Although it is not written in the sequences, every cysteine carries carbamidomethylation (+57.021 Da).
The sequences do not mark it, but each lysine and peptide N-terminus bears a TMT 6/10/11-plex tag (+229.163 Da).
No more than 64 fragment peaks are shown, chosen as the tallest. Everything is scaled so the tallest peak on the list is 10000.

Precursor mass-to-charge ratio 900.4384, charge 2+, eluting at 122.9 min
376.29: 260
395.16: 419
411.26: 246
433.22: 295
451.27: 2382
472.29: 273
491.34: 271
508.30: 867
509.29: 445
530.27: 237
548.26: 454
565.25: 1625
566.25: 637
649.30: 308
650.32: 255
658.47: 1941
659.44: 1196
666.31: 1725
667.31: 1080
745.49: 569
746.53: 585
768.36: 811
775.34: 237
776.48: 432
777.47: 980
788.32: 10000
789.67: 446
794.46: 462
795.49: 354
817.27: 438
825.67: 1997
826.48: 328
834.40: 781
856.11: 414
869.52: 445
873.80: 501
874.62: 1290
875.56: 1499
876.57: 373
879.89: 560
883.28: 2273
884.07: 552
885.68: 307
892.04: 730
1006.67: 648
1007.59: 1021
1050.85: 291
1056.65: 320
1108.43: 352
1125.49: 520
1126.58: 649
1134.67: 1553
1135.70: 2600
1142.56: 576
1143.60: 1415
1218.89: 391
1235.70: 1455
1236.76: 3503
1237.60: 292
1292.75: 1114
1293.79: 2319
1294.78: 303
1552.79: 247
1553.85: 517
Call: LESVSFNQTGPYND
Probability correct: 0.99
Modifications: only the fixed ones; Calculated mass: 1798.8576 Da; Matched intensity: 30%; Cleavages seen: 9 of 13; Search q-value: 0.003; Neutral mass: 1798.862 Da; Order not fixed by the main ion series: L1-E2, S3-V4, F6-N7, N13-D14
Identified fragments: 411.26 (y(3)), 472.29 (b(2)), 508.30 (y(4)), 548.26 (y(5)-NH3), 565.25 (y(5)), 566.25 (y(5) 13C), 649.30 (y(6)-NH3), 658.47 (b(4)), 666.31 (y(6)), 745.49 (b(5)), 776.48 (y(7)-H2O), 794.46 (y(7)), 874.62 (b(6)-H2O), 875.56 (b(6)-NH3), 876.57 (b(6)-NH3 13C), 1006.67 (b(7)), 1125.49 (y(10)-NH3), 1134.67 (b(8)), 1142.56 (y(10)), 1235.70 (b(9)), 1292.75 (b(10)), 1552.79 (b(12))

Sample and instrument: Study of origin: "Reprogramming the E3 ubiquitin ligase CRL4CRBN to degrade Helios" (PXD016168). Sample origin: Homo sapiens. Sample details: run type: fraction series; strain: Jurkat; material: cells; health: T-cell acute lymphoblastic leukemia cell line; time: 4 hours; tmt channels: vehicle (DMSO) x3, ALV1 1 µM, ALV2 1 µM; fraction: 17. The digest was prepared with trypsin. Which instrument and fragmentation? Orbitrap Fusion Lumos and CID. MS2 resolution: low (0.5 m/z tolerance).